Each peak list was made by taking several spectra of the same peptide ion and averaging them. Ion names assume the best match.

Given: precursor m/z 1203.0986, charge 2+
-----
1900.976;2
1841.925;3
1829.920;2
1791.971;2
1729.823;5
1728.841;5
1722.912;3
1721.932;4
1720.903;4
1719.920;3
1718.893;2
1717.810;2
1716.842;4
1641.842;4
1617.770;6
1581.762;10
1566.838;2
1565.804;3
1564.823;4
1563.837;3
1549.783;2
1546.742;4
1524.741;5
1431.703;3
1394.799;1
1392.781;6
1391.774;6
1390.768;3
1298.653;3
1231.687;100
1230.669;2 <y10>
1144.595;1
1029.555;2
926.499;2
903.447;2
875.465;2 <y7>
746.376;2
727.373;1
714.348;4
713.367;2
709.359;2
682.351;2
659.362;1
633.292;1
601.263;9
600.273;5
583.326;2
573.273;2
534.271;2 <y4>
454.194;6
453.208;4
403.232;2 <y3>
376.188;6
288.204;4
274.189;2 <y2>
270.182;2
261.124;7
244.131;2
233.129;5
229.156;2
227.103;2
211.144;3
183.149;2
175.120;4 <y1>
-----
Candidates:
#1 C(+238.23)DMVDDEELLELVEMEVR: very likely
Calculated monoisotopic mass: 2404.1827 Da
Stretches of unproven order: C1-E8, L9-E11, L12-E14

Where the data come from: Sample: Escherichia coli. Acquired with HCD fragmentation.